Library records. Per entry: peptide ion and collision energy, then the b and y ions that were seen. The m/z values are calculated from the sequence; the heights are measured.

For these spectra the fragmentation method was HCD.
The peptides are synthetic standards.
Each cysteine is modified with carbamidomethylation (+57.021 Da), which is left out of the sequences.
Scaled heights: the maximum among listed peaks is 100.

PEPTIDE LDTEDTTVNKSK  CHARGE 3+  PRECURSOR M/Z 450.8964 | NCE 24
147.113	5	y1
229.118	22	b2
234.145	3	y2
389.227	4	y7++
446.740	7	y8++
476.283	7	y4
511.262	12	y9++
561.786	89	y10++
575.351	8	y5
619.299	100	y11++
676.399	5	y6
777.446	6	y7
892.473	11	y8

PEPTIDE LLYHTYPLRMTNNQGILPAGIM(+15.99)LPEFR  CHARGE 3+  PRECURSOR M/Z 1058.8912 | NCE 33
175.119	39	y1
226.119	15	y3++
227.175	29	b2
322.187	34	y2
527.298	22	b4
548.283	44	y4
573.802	35	y10++
628.345	25	b5
661.367	15	y5
791.409	14	b6
808.402	14	y6
809.414	8	b13++
873.443	9	b14++
901.954	65	b15++
958.496	18	b16++
978.508	25	y8
1015.038	6	b17++
1049.545	16	y9
1146.598	100	y10
1184.136	6	b21++
1192.632	17	y21++
1259.682	17	y11
1274.164	12	y22++
1324.688	13	y23++
1362.722	9	b24++
1372.766	6	y12
1393.217	6	y24++
1429.787	9	y13

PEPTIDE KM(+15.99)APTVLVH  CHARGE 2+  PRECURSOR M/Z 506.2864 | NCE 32
156.077	100	y1
255.145	20	y2
276.138	5	b2
322.675	1	b6++
333.203	2	y6++
347.175	4	b3
368.229	7	y3
368.721	1	y7++
379.217	1	b7++
442.239	1	y8++
444.228	1	b4
467.298	2	y4
545.275	2	b5
568.345	1	y5
644.344	12	b6
665.398	13	y6
736.435	11	y7
757.428	11	b7
856.496	9	b8
883.471	5	y8

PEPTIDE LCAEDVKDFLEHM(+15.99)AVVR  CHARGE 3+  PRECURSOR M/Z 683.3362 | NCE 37
175.119	71	y1
274.122	100	b2
274.187	26	y2
345.159	23	b3
364.697	27	y6++
373.256	21	y3
429.219	4	y7++
444.293	74	y4
485.761	6	y8++
559.295	15	y9++
589.229	6	b5
591.328	34	y5
616.808	9	y10++
680.856	33	y11++
688.297	6	b6
728.387	45	y6
730.390	22	y12++
787.903	8	y13++
852.425	10	y14++
857.430	39	y7
887.943	11	y15++
931.419	9	b8
937.445	4	b16++
967.959	7	y16++
970.514	20	y8
1078.487	6	b9
1117.582	21	y9
1191.571	3	b10
1232.609	25	y10
1360.704	9	y11

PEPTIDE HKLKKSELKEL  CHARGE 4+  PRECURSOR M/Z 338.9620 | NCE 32
132.102	67	y1
212.483	6	b5+++
241.494	6	b6+++
254.174	43	b4++
261.145	4	y2
266.161	100	b2
284.508	6	b7+++
318.221	75	b5++
322.203	8	b8+++
361.737	14	b6++
364.901	14	b9+++
379.245	44	b3
389.239	72	y3
407.915	40	b10+++
426.259	56	b7++
482.801	76	b8++
487.798	7	y8++
502.324	9	y4
507.340	18	b4
546.848	21	b9++
635.435	9	b5
851.510	12	b7
964.594	7	b8

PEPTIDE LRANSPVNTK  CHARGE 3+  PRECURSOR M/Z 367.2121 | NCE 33
147.113	71	y1
228.140	6	b4++
248.160	67	y2
270.192	23	b2
279.666	49	y5++
323.182	19	y6++
341.230	13	b3
362.203	89	y3
455.272	100	b4
461.272	65	y4
542.305	67	b5
558.325	55	y5

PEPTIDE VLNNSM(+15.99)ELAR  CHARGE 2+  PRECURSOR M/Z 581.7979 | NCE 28
175.119	15	y1
213.160	59	b2
246.156	17	y2
327.203	13	b3
359.240	5	y3
361.679	2	y6++
418.700	4	y7++
441.246	5	b4
475.722	41	y8++
488.283	10	y4
528.278	2	b5
532.264	38	y9++
635.318	16	y5
675.313	2	b6
722.350	33	y6
804.356	2	b7
836.393	39	y7
950.436	100	y8
1063.520	6	y9

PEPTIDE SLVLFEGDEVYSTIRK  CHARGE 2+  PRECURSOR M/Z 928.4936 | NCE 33
147.113	3	y1
201.123	87	b2
300.192	100	b3
303.214	5	y2
413.276	21	b4
416.298	4	y3
517.346	6	y4
560.344	4	b5
584.304	4	y10++
604.378	16	y5
648.825	6	y11++
689.387	2	b6
722.359	14	y12++
767.441	25	y6
778.901	13	y13++
828.436	7	y14++
866.509	17	y7
990.478	2	b9
995.552	22	y8
1110.579	10	y9
1167.600	65	y10
1296.643	55	y11
1443.711	59	y12
1556.796	29	y13
1655.864	4	y14

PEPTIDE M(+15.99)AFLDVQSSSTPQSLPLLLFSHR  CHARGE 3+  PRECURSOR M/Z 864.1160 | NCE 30
175.119	14	y1
219.080	36	b2
366.148	52	b3
399.210	10	y3
479.232	9	b4
491.795	26	y8++
546.278	18	y4
594.259	15	b5
659.362	20	y5
693.328	11	b6
704.409	36	y12++
754.933	6	y13++
772.446	13	y6
798.449	6	y14++
821.386	7	b7
885.481	16	y16++
908.418	5	b8
949.510	16	y17++
982.583	100	y8
999.044	11	y18++
1056.558	22	y19++
1095.667	6	y9
1113.100	18	y20++
1183.530	9	b11
1186.634	17	y21++
1407.811	28	y12

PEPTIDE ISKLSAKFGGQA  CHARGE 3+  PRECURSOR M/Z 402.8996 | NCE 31
201.123	22	b2
329.218	100	b3
442.302	28	b4
479.225	6	y5
600.372	12	b6
607.320	15	y6
728.466	7	b7
765.389	28	y8
878.473	31	y9